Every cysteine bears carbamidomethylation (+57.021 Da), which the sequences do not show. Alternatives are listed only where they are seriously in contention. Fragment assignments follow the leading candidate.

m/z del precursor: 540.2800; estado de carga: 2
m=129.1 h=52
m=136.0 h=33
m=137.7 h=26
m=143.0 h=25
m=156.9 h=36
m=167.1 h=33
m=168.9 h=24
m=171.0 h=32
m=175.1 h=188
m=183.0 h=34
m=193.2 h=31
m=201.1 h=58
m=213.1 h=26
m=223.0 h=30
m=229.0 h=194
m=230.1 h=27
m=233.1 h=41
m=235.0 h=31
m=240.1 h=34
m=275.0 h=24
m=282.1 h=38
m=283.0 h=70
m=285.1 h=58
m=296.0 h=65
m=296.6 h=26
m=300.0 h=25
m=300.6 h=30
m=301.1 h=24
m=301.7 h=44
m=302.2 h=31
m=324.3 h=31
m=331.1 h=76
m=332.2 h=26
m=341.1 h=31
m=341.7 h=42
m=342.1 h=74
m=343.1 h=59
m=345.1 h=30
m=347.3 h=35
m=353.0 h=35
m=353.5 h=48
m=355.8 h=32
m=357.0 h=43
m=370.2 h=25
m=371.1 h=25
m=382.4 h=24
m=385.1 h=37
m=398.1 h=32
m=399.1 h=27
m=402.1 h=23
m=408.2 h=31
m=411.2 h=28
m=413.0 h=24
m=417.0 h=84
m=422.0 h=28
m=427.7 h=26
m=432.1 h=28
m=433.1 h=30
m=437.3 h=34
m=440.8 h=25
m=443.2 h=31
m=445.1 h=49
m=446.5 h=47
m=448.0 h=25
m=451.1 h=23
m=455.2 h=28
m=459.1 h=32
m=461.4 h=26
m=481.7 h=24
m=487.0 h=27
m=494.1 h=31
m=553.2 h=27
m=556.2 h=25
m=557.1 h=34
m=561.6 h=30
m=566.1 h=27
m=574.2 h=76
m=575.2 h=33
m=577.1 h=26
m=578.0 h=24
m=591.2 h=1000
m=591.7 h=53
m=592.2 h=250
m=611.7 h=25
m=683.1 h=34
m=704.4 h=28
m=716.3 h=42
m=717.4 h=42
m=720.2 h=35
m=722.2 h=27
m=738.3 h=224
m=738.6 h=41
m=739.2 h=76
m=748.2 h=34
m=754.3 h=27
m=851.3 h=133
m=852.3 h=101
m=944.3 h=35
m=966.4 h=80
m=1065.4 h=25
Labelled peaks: 175.1: y1, 494.1: y4, 591.2: y5, 738.3: y6, 851.3: y7, 966.4: y8, 229.0: b2, 342.1: b3, 574.2: y5-NH3, 417.0: y7-H2O++, 201.1: a2, 575.2: y5-NH3 13C
Assignment: LDLFPGFDR, 99%
Formula: C51H74N12O14
Calculated monoisotopic mass: 1078.5447 Da
Precursor mass error: +0.6 ppm
Cleavages seen: 6 of 8
Source protein: Protein tas (Tery_3126, Q10ZR6)
Precursor neutral mass: 1078.545 Da
Residues the ladder does not order: G6-D8

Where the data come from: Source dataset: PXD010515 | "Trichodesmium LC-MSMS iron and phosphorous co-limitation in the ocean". The sample is from Trichodesmium erythraeum IMS101. Proteins extracted, embedded in polyacrylamide tube gel, reduced, alkylated, trypsin digested, peptides extracted; label-free LC-MS/MS on Orbitrap Fusion. Digestion: trypsin. Mass spectrometer used: Orbitrap Fusion. Low-resolution MS/MS; allow 0.5 m/z on fragment masses.